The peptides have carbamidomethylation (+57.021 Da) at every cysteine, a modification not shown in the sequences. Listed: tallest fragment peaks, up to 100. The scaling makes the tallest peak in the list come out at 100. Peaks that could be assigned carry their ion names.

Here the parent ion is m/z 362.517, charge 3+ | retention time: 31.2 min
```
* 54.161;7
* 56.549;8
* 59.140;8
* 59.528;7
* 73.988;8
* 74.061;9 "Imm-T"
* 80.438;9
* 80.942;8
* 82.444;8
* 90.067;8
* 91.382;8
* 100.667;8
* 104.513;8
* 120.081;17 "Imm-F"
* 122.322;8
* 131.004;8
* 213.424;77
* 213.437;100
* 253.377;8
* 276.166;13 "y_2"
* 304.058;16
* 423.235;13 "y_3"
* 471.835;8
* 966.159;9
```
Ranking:
* FREETFTR [very likely, 90%]
Intensity explained: 13%
Bond coverage: 2 of 7
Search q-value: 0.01
Measured neutral mass: 1084.529 Da
Order not fixed by the main ion series: F1-T5, T7-R8

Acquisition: The origin of the sample is Cryptococcus neoformans VNI. Digested with trypsin. Recorded on Q Exactive HF.